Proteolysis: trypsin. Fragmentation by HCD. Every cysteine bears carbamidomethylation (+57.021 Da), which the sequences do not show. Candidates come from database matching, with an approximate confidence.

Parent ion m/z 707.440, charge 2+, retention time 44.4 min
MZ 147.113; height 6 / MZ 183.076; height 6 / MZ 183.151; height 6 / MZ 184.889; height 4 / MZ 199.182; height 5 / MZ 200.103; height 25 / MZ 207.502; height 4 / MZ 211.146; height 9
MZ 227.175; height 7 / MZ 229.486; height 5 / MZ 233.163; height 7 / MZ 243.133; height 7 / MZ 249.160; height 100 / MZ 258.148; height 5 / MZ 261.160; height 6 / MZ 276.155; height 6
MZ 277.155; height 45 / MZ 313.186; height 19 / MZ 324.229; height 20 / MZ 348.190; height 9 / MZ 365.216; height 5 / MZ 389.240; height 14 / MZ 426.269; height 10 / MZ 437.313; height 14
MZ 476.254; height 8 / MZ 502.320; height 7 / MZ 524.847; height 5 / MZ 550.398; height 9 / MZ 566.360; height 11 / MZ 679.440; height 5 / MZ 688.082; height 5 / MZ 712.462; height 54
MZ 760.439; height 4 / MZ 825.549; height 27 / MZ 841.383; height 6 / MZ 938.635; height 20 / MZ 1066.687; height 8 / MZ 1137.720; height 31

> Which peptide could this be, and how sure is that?
YIAQILPLILEK [confident, 99%]

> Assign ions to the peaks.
[(147.113, "y1"), (183.151, "internal-LP-28"), (199.182, "internal-IL-28"), (200.103, "internal-AQ"), (211.146, "internal-LP"), (227.175, "internal-IL"), (243.133, "internal-LE"), (249.160, "a2"), (258.148, "y2-18"), (276.155, "y2"), (277.155, "b2"), (313.186, "internal-IAQ"), (324.229, "internal-ILP"), (348.190, "b3"), (389.240, "y3"), (426.269, "internal-IAQI"), (437.313, "internal-ILPL"), (476.254, "b4"), (502.320, "y4"), (524.847, "y9-18^2"), (712.462, "y6"), (825.549, "y7"), (938.635, "y8"), (1066.687, "y9"), (1137.720, "y10")]

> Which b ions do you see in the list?
b2, b3 and b4.